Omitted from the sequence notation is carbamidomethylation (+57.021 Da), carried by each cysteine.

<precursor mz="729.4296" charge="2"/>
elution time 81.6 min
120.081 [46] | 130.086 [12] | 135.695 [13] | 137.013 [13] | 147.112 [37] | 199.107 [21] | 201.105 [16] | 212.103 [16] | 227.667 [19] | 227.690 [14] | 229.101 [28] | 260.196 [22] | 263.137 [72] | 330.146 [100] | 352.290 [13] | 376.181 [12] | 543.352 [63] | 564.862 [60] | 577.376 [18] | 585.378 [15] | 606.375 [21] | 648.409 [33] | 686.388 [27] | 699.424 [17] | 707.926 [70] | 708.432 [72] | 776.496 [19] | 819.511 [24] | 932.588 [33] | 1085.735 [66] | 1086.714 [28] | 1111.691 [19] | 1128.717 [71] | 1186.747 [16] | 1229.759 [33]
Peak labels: 147.112 is y1 | 260.196 is y2 | 577.376 is y5 | 648.409 is y6 | 819.511 is y7 | 932.588 is y8 | 1128.717 is y10 | 564.862 is y10++ | 1229.759 is y11 | 229.101 is b2 | 330.146 is b3 | 130.086 is y1-NH3 | 1111.691 is y10-NH3 | 606.375 is y11-H2O++ | 201.105 is a2 | 199.107 is int(PT) | 699.424 is int(PVIK[+43.0058]AF) | 120.081 is imm. F
Candidates, best first:
1) MPTPVIK[+43.0058]AFGILK, 0.90
Modifications: carbamylation on K7 | Calculated mass: 1456.8476 Da | Bonds covered: 8 of 12 | Organism: Homo sapiens | Measured neutral mass: 1456.845 Da | Residues the ladder does not order: M1-P2, P4-V5, F9-I11

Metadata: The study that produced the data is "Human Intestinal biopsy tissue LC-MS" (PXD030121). Derived from Homo sapiens. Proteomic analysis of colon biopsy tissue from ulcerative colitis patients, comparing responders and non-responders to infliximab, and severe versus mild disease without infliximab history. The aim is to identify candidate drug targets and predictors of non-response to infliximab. Biopsy ground in liquid nitrogen, TCA/acetone precipitation, urea solubilisation, reduction/alkylation, trypsin digestion; EASY-nLC 1200 nanoflow LC, Orbitrap Exploris 480, label-free. Protease for the digest: trypsin. Spectra were recorded on Orbitrap Exploris 480 using HCD fragmentation.